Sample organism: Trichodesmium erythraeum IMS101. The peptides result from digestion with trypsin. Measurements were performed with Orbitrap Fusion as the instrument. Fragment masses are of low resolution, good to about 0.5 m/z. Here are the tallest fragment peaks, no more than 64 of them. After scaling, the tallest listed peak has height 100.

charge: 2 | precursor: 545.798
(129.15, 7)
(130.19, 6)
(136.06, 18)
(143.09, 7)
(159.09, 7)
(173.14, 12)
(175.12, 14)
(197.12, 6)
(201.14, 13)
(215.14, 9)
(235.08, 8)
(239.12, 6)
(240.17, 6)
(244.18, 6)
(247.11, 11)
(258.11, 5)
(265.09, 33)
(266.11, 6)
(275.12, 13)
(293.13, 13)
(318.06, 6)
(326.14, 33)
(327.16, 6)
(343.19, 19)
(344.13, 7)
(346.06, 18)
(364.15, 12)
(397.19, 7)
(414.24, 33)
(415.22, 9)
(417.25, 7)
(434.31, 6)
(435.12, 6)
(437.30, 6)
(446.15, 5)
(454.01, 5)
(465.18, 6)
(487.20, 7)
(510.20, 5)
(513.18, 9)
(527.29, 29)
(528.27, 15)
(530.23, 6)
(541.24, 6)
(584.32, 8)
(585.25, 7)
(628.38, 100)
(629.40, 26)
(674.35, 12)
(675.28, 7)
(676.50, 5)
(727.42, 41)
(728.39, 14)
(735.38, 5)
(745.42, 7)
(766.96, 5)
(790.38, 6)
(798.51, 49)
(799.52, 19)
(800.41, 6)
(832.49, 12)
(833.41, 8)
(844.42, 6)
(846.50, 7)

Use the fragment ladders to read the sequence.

Since the precursor at m/z 545.798 has charge 2+, its neutral mass is 1089.581 Da.

y ladder, starting at 19.018 for water plus a proton, read from the C-terminus:
y1 175.12: +156.10 = R
y3 343.19: +168.07 = a gap consistent with A + P
y4 414.24: +71.05 = A
y5 527.29: +113.05 = L/I
y6 628.38: +101.09 = T
y7 727.42: +99.04 = V
y8 798.51: +71.09 = A
The last y ion falls 292.08 short of MH+, which corresponds to a gap consistent with E + Y

From the N-terminus, the b series, with one proton (1.007) as its origin:
b2 293.13: +292.12 = a gap consistent with E + Y
b3 364.15: +71.02 = A

That gives [292.12]AVTLA[168.07]R; these steps do not settle the rest. I and L are not distinguished.

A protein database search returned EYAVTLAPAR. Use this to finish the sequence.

Gap 292.12 -> EY (292.106)
Gap 168.07 -> PA (168.090)
Calculated mass 1089.582 Da; observed 1089.581 Da.

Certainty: high
What each peak is: 136.06 -> immonium Y; 175.12 -> y1; 265.09 -> a2; 275.12 -> b2-H2O; 293.13 -> b2; 326.14 -> y3-NH3; 343.19 -> y3; 346.06 -> b3-H2O; 364.15 -> b3; 397.19 -> y4-NH3; 414.24 -> y4; 415.22 -> y4 iso1; 527.29 -> y5; 628.38 -> y6; 629.40 -> y6 iso1; 727.42 -> y7; 728.39 -> y7 iso1; 798.51 -> y8; 799.52 -> y8 iso1